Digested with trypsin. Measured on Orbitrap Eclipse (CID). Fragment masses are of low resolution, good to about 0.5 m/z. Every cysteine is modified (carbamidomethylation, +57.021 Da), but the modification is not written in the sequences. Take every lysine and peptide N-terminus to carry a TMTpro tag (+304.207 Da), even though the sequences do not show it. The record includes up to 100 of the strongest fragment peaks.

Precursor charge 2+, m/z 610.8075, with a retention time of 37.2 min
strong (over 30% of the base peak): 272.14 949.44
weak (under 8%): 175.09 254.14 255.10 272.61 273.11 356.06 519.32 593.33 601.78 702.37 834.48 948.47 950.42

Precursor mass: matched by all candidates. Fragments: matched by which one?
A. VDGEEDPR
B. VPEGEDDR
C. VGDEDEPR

VDGEEDPR, listed as A. b and y ions matched: 6 for A, 1 for B and 3 for C.

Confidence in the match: high, 99%
Identified fragments: 949.44 b6, 272.14 y2, 950.42 b6 M+1, 519.32 b2, 702.37 y6, 254.14 y2-H2O, 834.48 b5, 175.09 y1